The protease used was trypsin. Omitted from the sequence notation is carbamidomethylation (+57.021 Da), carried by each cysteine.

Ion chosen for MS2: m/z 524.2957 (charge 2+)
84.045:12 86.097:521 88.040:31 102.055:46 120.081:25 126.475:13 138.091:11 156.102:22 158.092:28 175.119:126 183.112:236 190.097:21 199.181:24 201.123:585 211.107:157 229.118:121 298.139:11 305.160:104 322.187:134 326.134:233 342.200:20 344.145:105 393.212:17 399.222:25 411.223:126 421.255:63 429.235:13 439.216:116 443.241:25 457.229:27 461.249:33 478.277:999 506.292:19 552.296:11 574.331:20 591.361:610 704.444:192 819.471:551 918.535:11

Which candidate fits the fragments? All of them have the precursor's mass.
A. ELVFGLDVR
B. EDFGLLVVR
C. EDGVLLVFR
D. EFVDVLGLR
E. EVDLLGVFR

E. Matches (b and y ions) = 3 for A, 2 for B, 4 for C, 2 for D and 11 for E.

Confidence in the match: high
Marked peaks: [(84.045, "immonium E-H2O"), (86.097, "immonium L/I"), (88.040, "immonium D"), (102.055, "a_1"), (120.081, "immonium F"), (158.092, "y_1-NH3"), (175.119, "y_1"), (201.123, "a_2"), (211.107, "b_2-H2O"), (229.118, "b_2"), (305.160, "y_2-NH3"), (322.187, "y_2"), (326.134, "b_3-H2O"), (342.200, "int DLL"), (344.145, "b_3"), (399.222, "int DLLG"), (421.255, "y_3"), (429.235, "a_4"), (439.216, "b_4-H2O"), (457.229, "b_4"), (461.249, "y_4-NH3"), (478.277, "y_4"), (552.296, "b_5-H2O"), (574.331, "y_5-NH3"), (591.361, "y_5"), (704.444, "y_6"), (819.471, "y_7"), (918.535, "y_8")]